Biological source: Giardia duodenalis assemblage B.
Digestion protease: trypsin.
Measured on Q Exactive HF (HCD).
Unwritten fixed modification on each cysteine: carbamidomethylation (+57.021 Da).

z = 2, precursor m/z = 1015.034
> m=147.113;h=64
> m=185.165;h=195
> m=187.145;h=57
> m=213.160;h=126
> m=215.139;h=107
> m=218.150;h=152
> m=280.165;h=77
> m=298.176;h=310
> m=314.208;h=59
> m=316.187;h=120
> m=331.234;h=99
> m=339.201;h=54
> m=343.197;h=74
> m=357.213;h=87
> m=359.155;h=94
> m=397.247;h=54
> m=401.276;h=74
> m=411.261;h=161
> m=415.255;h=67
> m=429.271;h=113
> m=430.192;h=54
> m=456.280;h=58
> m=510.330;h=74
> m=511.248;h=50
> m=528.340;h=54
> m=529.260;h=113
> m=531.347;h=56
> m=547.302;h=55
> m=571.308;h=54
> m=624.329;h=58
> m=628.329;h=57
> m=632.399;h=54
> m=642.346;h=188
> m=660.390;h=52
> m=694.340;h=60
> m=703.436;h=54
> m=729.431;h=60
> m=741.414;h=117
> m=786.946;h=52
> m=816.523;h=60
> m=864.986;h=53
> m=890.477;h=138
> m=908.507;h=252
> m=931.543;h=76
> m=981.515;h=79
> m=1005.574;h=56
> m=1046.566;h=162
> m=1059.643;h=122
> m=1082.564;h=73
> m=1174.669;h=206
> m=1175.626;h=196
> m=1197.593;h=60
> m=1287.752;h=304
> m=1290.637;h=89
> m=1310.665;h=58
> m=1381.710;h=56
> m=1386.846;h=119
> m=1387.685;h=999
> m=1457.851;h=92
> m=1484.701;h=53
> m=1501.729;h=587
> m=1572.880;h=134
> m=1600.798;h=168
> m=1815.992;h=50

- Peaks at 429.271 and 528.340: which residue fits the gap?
  The residue mass of valine (V) is 99.068, which matches the gap of 99.069.

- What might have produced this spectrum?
  LTTLVNPDEGVTELMVAAR
Est. probability: 0.99

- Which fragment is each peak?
  1387.685 [y13] | 1501.729 [y14] | 298.176 [b3-H2O] | 1600.798 [y15] | 1046.566 [y10] | 411.261 [b4-H2O] | 890.477 [y8] | 316.187 [b3] | 429.271 [b4] | 215.139 [b2] | 1290.637 [y12] | 510.330 [b5-H2O] | 401.276 [a4] | 415.255 [int TTLV] | 314.208 [int TLV] | 187.145 [a2] | 547.302 [y5] | 528.340 [b5] | 1484.701 [y14-NH3] | 660.390 [y6]
Likely also present: VISGVDAVIDKDLATSLLAK [z=2] - 147.113 [y1] | 213.160 [b2] | 218.150 [y2] | 331.234 [y3] | 357.213 [b4] | 456.280 [b5] | 531.347 [y5] | 571.308 [b6] | 632.399 [y6] | 642.346 [b7] | 703.436 [y7] | 741.414 [b8] | 816.523 [y8] | 931.543 [y9] | 1059.643 [y10] | 1174.669 [y11] | 1287.752 [y12] | 1457.851 [y14] | 1572.880 [y15]